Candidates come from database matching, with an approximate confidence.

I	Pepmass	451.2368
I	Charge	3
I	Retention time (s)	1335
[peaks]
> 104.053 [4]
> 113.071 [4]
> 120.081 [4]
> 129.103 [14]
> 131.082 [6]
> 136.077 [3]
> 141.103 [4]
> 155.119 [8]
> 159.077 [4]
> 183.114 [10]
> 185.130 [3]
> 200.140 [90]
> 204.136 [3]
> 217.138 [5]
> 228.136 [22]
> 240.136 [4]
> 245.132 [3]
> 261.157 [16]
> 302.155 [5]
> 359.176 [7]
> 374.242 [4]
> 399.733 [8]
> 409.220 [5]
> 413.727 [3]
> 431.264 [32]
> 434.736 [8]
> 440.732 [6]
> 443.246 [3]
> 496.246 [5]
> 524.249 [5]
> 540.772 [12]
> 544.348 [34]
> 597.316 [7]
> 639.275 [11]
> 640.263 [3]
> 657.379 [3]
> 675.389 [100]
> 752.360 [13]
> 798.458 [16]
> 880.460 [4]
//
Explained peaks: y3 at 409.220, y4 at 524.249, y5 at 639.275, y6 at 752.360, y7 at 880.460, y7^2 at 440.732, y9^2 at 540.772, y10^2 at 597.316, b2 at 159.077, y8-H2O^2 at 496.246, a2 at 131.082, F immonium at 120.081
Proposed sequence: GTLAEKIDDFSR
Certainty: 99%
Also possible: none
Elemental formula: C58H94N16O21 | Calculated mass: 1350.6779 Da | Mass error: +7.8 ppm | Share of listed intensity explained: 16% | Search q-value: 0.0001 | Protein: Acylase ACY 1 (DEACI_1130, A0A8S0XVS0) | Residues: 219-230 | Order taken from the database: G1-T2, A4-E5, F10-R12
Probable co-eluting peptide: NIMIGLGGK [z=2] - y2 at 204.136, b2 at 228.136, y3 at 261.157, b3 at 359.176, y4 at 374.242, y5 at 431.264, y6 at 544.348, y7 at 675.389

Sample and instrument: Species sampled: Acididesulfobacillus acetoxydans. Proteolytic enzyme: trypsin. Precursors were fragmented using HCD; instrument: Orbitrap Exploris 480.